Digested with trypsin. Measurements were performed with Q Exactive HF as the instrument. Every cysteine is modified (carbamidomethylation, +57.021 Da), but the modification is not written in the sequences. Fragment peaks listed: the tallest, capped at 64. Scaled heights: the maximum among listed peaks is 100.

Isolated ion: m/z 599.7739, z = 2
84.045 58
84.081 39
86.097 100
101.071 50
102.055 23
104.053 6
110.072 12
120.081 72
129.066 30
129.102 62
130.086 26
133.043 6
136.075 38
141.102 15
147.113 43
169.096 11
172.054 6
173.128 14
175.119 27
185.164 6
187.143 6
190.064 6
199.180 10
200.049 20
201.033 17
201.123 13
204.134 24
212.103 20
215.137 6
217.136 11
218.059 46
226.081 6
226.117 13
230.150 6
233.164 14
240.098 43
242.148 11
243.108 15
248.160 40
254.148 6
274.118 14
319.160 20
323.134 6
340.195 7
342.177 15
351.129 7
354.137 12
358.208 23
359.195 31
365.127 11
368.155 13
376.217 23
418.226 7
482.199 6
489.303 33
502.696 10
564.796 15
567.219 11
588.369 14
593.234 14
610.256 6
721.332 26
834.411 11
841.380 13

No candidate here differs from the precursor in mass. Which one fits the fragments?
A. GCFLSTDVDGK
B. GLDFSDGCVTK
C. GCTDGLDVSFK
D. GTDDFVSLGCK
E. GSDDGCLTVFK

A
b and y ions matched: 8 for A, 2 for B, 2 for C, 1 for D and 1 for E.

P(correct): 99%
Fragment ions:
84.081: imm. K-NH3
86.097: imm. L/I
120.081: imm. F
129.102: y1-H2O
130.086: y1-NH3
133.043: imm. C(cam)
147.113: y1
190.064: a2
200.049: b2-H2O
204.134: y2
218.059: b2
319.160: y3
365.127: b3
418.226: y4
721.332: y7
834.411: y8